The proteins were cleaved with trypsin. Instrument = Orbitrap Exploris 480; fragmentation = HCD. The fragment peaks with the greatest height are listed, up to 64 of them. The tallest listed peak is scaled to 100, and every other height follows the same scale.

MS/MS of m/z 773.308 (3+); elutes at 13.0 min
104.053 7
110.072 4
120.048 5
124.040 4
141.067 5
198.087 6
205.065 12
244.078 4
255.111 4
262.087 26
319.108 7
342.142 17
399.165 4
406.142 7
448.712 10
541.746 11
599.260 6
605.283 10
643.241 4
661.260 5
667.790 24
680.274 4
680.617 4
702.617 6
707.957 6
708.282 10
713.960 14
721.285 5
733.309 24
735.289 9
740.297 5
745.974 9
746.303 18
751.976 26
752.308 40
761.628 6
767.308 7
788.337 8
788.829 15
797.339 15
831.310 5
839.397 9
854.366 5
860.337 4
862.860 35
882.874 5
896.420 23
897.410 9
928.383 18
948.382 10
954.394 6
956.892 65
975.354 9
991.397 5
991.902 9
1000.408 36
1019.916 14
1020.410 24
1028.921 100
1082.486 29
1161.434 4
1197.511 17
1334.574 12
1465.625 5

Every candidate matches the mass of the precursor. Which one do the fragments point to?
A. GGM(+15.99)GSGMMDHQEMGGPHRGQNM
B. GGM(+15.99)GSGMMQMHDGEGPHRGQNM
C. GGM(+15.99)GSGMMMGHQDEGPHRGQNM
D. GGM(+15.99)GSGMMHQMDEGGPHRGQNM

Which one? B, GGM(+15.99)GSGMMQMHDGEGPHRGQNM. Matched b and y ions per candidate: 13 for A, 21 for B, 13 for C and 17 for D.

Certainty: 99%
Peak annotations:
104.053,Imm-M
110.072,Imm-H
198.087,b(3)-CH4SO
205.065,internal GM(+15.99)
244.078,b(3)-H2O
255.111,b(4)-CH4SO
262.087,b(3)
319.108,b(4)
342.142,b(5)-CH4SO
399.165,b(6)-CH4SO
406.142,b(5)
448.712,y(8)++
541.746,y(10)++
599.260,y(11)++
605.283,y(5)
667.790,y(12)++
733.309,y(13)++
735.289,y(20)+++
751.976,p-CH4SO+++
752.308,p-CH4SO+++ iso1
767.308,p-H2O+++
788.337,y(14)-H2O++
788.829,y(14)-NH3++
797.339,y(14)++
839.397,y(7)
862.860,y(15)++
896.420,y(8)
928.383,y(16)++
948.382,y(17)-NH3++
956.892,y(17)++
991.397,y(18)-H2O++
991.902,y(18)-NH3++
1000.408,y(18)++
1019.916,y(19)-H2O++
1020.410,y(19)-NH3++
1028.921,y(19)++
1082.486,y(10)
1197.511,y(11)
1334.574,y(12)
1465.625,y(13)